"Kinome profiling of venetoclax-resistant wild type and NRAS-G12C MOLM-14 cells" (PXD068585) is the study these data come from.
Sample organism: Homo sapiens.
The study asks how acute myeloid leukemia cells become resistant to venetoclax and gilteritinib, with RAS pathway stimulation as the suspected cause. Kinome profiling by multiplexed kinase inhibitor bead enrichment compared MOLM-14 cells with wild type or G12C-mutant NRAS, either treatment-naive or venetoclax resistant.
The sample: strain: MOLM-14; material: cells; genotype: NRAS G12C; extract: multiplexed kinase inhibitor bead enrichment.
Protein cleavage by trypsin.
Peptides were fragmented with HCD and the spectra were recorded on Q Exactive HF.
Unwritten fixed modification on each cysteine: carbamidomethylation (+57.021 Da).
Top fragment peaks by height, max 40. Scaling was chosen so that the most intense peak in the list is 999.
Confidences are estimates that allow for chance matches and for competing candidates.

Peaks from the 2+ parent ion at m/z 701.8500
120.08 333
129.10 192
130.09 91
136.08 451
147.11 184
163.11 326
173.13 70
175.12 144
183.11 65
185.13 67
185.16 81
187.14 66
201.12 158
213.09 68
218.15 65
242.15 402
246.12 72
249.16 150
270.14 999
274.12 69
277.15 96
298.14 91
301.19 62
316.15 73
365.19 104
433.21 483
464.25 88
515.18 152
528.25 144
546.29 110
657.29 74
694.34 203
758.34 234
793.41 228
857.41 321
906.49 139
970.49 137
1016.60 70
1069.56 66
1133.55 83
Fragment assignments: y1 +K (147.11); y2 +A (218.15); y3 +M[+15.9949] (365.19); y4 +Y (528.25); y5 +E (657.29); y6 +T (758.34); y7 +V (857.41); y8 +I (970.49); y9 +Y (1133.55); b3 +[+42.0106]-GGL (270.14); b4 +Y (433.21); b5 +I (546.29); y1-H2O (129.10); y1-NH3 (130.09); y2-NH3 (201.12); y3-CH4SO (301.19); y4-CH4SO (464.25); y6-CH4SO (694.34); y7-CH4SO (793.41); y8-CH4SO (906.49); y9-CH4SO (1069.56); a3 (242.15); internal LY-CO (249.16); internal LY (277.15); immonium Y (136.08)
Match: [+42.0106]-GGLYIVTEYM[+15.9949]AK
ID confidence: 85%
Lower-ranked matches: none of these, 15%
Elemental formula: C64H99N13O20S | Precursor error: +0.3 ppm | Share of listed intensity explained: 75% | From protein: Tyrosine-protein kinase CSK (CSK, P41240) | Measured neutral mass: 1401.685 Da